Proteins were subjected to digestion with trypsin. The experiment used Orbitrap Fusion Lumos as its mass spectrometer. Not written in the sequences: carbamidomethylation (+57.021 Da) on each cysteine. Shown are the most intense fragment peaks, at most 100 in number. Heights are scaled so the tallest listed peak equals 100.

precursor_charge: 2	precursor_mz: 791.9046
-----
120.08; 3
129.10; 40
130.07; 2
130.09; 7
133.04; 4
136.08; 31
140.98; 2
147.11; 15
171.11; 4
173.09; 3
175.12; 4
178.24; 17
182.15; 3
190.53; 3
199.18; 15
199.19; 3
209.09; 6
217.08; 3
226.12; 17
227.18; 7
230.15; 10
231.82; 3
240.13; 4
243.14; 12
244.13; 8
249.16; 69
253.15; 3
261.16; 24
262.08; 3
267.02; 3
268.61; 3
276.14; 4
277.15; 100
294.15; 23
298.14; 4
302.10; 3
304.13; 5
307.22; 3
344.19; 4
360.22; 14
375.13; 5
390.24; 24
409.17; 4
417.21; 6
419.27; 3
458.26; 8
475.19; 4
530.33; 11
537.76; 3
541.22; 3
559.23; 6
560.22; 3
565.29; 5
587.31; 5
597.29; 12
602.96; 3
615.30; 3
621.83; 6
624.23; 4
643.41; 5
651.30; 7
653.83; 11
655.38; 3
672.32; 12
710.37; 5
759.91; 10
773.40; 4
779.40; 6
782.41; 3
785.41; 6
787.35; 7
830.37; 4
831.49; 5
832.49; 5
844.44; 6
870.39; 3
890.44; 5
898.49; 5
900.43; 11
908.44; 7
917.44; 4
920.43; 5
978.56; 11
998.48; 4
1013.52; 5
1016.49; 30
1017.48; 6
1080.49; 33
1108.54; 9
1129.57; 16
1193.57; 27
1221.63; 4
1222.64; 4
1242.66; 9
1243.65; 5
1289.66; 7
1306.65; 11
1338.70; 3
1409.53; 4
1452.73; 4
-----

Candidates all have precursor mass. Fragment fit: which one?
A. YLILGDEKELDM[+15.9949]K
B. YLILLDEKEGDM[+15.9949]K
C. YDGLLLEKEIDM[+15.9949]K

YLILGDEKELDM[+15.9949]K, candidate A. Matched b and y ion counts: 15 for A, 12 for B and 8 for C.

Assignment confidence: very strong
Annotated peaks:
| m/z | ion |
|---|---|
| 129.10 | y1-H2O |
| 130.09 | y1-NH3 |
| 136.08 | imm(Y) |
| 147.11 | y1 |
| 171.11 | int. LG |
| 199.18 | int. LI-CO |
| 227.18 | int. LI |
| 230.15 | y2-CH4SO |
| 249.16 | a2 |
| 276.14 | y2-H2O |
| 277.15 | b2 |
| 294.15 | y2 |
| 302.10 | int. GDE |
| 390.24 | b3 |
| 409.17 | y3 |
| 458.26 | y4-CH4SO |
| 565.29 | y10-CH4SO++ |
| 587.31 | y5-CH4SO |
| 597.29 | y10++ |
| 621.83 | y11-CH4SO++ |
| 651.30 | y5 |
| 653.83 | y11++ |
| 710.37 | y12++ |
| 759.91 | precursor-CH4SO++ |
| 779.40 | y6 |
| 844.44 | y7-CH4SO |
| 908.44 | y7 |
| 1016.49 | y9-CH4SO |
| 1080.49 | y9 |
| 1129.57 | y10-CH4SO |
| 1193.57 | y10 |
| 1242.66 | y11-CH4SO |
| 1289.66 | b11 |
| 1306.65 | y11 |
Probably co-isolated: KNTCVFSTLGIVNK, charge 2, m/z 790.93; its peaks: b2 243.14, y2 261.16, b3 344.19, y3 360.22, y5 530.33, y6 643.41, y8 831.49, y9 978.56, b10 1108.54, b11 1221.63